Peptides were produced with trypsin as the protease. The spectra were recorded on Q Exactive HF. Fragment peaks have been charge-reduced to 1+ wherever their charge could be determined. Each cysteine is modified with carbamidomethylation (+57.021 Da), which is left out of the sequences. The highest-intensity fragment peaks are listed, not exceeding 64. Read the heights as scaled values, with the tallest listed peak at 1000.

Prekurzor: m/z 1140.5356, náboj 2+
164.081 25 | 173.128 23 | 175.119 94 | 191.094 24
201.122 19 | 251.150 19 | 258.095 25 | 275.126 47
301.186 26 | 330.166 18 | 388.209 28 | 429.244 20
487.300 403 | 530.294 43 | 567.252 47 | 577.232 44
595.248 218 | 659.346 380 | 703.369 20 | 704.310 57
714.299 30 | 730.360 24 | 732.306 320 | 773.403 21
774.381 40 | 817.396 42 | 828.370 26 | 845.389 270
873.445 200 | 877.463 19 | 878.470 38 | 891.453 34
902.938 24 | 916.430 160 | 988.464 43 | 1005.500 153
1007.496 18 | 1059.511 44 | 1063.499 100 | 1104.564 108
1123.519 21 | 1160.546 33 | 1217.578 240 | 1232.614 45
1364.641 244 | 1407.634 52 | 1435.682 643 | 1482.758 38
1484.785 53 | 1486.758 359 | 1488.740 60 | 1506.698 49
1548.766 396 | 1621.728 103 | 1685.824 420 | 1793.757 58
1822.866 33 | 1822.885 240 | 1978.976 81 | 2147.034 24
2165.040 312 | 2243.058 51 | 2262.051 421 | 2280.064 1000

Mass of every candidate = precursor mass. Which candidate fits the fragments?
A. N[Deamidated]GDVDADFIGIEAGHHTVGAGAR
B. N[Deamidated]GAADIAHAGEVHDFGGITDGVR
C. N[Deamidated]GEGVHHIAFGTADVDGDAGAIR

C

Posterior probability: 0.98
Explained peaks:
* 175.119 = y1
* 251.150 = internal HI
* 275.126 = internal HH
* 388.209 = internal HHI
* 487.300 = y5
* 567.252 = a6
* 577.232 = b6-H2O
* 595.248 = b6
* 659.346 = y7
* 704.310 = a7
* 714.299 = b7-H2O
* 732.306 = b7
* 774.381 = y8
* 817.396 = a8
* 828.370 = b8-NH3
* 845.389 = b8
* 873.445 = y9
* 902.938 = y18-H2O²⁺
* 916.430 = b9
* 988.464 = y10
* 1059.511 = y11
* 1063.499 = b10
* 1160.546 = y12
* 1217.578 = y13
* 1364.641 = y14
* 1407.634 = b14
* 1435.682 = y15
* 1506.698 = b15
* 1548.766 = y16
* 1621.728 = b16
* 1685.824 = y17
* 1793.757 = b18
* 1822.885 = y18
* 1978.976 = y20
* 2147.034 = y22-H2O
* 2165.040 = y22
* 2280.064 = prec